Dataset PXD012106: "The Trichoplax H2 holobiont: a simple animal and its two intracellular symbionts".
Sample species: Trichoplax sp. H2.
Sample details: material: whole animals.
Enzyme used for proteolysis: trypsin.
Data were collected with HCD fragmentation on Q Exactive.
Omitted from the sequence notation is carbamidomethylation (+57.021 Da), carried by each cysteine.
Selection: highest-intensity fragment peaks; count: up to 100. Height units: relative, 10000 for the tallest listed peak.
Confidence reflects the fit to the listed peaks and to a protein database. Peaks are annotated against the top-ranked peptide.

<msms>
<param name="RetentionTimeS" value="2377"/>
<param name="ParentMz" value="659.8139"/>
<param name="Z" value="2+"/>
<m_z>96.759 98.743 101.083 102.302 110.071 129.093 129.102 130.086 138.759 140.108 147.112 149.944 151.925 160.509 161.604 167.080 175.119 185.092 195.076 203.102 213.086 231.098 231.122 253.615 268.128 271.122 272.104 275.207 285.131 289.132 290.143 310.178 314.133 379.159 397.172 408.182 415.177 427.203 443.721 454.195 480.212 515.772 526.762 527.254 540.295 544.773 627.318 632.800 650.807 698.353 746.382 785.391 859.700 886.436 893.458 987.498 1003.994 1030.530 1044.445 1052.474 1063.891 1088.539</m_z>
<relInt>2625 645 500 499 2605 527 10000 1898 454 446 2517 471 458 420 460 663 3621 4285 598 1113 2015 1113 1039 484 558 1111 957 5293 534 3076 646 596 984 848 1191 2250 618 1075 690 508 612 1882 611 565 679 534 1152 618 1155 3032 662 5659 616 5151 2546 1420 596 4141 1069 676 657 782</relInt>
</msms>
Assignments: 110.071 = imm(H) | 175.119 = y_1 | 203.102 = a_2 | 213.086 = b_2-18 | 231.098 = b_2 | 290.143 = y_2 | 314.133 = b_3-18 | 415.177 = b_4-18 | 427.203 = y_3 | 443.721 = y_8(2+) | 540.295 = y_4 | 544.773 = y_10(2+) | 627.318 = y_5 | 650.807 = parent-18(2+) | 698.353 = y_6 | 785.391 = y_7 | 886.436 = y_8 | 987.498 = y_9 | 1088.539 = y_10
Best match: ETTTTSASLHDR
Reliability: high, 99%
Other contenders: none
Precursor error: -2.1 ppm; Share of listed intensity explained: 36%; Bonds covered: 10 of 11; Protein: dolichyl-phosphate-mannose--protein mannosyltransferase (TRIADDRAFT_53341, B3RNY9); Stretches of unproven order: E1-T2